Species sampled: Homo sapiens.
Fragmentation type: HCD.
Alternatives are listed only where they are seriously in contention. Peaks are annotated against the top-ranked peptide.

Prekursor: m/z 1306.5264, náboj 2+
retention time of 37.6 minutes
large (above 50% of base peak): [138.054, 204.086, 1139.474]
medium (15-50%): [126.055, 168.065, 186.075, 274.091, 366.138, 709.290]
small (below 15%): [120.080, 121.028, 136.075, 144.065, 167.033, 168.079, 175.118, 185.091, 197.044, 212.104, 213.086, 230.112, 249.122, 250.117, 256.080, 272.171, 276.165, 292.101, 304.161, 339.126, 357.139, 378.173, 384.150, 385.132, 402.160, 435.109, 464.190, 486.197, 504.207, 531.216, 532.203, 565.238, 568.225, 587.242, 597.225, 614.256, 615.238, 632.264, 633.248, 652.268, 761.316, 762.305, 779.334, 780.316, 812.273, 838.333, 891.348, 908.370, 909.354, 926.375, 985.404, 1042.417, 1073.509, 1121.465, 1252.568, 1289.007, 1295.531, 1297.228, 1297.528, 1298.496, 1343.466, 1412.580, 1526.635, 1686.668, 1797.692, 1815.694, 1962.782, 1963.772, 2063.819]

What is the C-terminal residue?
Arginine, R.

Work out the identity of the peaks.
y1 +R (175.118), y2 +E (304.161), y3 +C[Carbamidomethyl] (464.190), y4 +T (565.238), y5 +S (652.268), y6 +G (709.290), y7 +E (838.333), y8 +F (985.404), y9 +G (1042.417), y10 +P (1139.474), y11 +L (1252.568), y12 +C[Carbamidomethyl] (1412.580), y13 +N (1526.635), y14 +C[Carbamidomethyl] (1686.668), y15 +E (1815.694), y15++ (908.370), y16 +F (1962.782), y17 +T (2063.819), b2 +QT (230.112), b4 +GD (402.160), b8 (926.375), y10-H2O (1121.465), y15-H2O (1797.692), b2-H2O (212.104), b2-NH3 (213.086), b4-H2O (384.150), b4-NH3 (385.132), b5-H2O (531.216), b5-NH3 (532.203), b6-H2O (632.264), b6-NH3 (633.248), b7-H2O (779.334), b7-NH3 (780.316), b8-NH3 (909.354), b11-NH3 (1343.466), parent-H2O++ (1297.528), internal FT (249.122), internal C[Carbamidomethyl]NC[Carbamidomethyl] (435.109), imm F (120.080), y16 iso1 (1963.772)

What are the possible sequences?
1) QTGDFTFEC[Carbamidomethyl]NC[Carbamidomethyl]LPGFEGSTC[Carbamidomethyl]ER - 99%